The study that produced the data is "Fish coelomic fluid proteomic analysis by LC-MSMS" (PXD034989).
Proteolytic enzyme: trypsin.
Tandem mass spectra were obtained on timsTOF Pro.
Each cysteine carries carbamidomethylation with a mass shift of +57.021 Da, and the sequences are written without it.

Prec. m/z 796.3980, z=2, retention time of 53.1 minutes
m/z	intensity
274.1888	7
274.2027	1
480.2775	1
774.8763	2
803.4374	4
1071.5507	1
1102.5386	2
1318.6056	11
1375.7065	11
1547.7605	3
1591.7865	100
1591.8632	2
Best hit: TDTWERPFVADVR
Certainty: 90%
Theoretical neutral mass: 1590.7791 Da | Precursor mass error: +1.5 ppm | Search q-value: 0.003 | Protein match: Complement factor H-like (LOC115170075, A0A674CVR4) | Observed mass: 1590.781 Da | Order not shown by the fragments: T1-D2, T3-E5, P7-D11, V12-R13
Fragment assignments: 274.1888 = y2; 480.2775 = y8^2; 803.4374 = y7; 1071.5507 = y9-NH3; 1318.6056 = b11; 1375.7065 = y11; 1591.7865 = prec